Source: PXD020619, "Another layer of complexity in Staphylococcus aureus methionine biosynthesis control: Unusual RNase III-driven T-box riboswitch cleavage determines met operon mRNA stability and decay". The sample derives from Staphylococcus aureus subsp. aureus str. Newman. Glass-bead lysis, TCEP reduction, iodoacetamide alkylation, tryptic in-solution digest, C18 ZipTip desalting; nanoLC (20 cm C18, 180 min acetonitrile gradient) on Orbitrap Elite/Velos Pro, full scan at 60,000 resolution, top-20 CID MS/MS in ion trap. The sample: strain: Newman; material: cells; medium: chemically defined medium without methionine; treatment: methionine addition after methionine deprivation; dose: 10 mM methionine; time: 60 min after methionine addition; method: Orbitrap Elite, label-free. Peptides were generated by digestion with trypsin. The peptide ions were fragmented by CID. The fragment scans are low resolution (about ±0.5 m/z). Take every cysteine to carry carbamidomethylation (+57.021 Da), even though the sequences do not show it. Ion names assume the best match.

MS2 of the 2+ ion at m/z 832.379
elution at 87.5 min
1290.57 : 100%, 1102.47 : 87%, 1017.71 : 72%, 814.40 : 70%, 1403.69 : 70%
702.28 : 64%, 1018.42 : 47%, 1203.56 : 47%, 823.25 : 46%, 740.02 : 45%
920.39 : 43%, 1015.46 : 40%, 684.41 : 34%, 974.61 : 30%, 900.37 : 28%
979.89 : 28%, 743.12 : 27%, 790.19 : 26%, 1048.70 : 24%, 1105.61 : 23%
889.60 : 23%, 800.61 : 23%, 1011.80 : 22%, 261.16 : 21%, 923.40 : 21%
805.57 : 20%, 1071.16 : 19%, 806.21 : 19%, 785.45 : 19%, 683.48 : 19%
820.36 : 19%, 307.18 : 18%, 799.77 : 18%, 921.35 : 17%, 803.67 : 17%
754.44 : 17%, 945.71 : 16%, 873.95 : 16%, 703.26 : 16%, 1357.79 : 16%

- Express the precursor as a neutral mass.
  1662.743 Da = 2 × (m/z − 1.00728).

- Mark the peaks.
  261.16 is b2 | 307.18 is y2 | 702.28 is y12++ | 785.45 is y6 | 823.25 is p-H2O++ | 900.37 is y7 | 1015.46 is y8 | 1102.47 is y9 | 1203.56 is y10 | 1290.57 is y11 | 1357.79 is b12 | 1403.69 is y12

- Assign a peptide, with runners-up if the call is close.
  FILSTSDDSDYICK, probability 0.99

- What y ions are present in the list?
  y2, y6, y7, y8, y9, y10, y11 and y12.

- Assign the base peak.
  Peak m/z 1290.57 -> y11: the last 11 residues (STSDDSDYICK), charge 1+.